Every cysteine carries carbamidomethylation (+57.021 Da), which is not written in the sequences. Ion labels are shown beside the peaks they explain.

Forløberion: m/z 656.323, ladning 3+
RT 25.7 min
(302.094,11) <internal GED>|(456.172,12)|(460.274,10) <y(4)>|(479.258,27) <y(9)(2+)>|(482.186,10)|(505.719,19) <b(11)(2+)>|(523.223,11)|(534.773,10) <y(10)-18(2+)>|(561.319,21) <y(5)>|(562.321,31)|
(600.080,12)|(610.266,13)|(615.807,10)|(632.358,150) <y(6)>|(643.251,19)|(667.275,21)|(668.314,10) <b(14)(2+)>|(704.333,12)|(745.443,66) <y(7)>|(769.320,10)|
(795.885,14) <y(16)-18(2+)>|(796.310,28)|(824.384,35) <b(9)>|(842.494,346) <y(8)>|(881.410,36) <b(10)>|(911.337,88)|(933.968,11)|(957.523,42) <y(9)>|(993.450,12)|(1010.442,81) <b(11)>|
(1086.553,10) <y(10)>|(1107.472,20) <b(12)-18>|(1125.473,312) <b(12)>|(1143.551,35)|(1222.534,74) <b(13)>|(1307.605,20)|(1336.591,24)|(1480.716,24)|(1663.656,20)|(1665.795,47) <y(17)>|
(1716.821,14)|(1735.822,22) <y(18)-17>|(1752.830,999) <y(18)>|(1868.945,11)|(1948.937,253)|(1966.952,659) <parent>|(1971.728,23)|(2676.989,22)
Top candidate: TLSGEHAGAGEDPLATALEK (firm)
Modifications: none; Formula: C83H135N23O32; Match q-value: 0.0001; Source protein: BAR domain-containing protein (PDIGIT_LOCUS10668, A0A9W4UKB9); Residues: 179-198; Residues the ladder does not order: T1-L2, G4-A9, A17-K20

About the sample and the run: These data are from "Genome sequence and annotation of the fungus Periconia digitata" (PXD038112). Sample from Periconia digitata. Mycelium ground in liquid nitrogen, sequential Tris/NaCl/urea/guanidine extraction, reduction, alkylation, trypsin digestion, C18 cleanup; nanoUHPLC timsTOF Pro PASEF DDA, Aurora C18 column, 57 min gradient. Recorded for this sample: strain: Y3 (CNCM I-4278); material: mycelium. Protein cleavage by trypsin. Spectrometer: timsTOF Pro.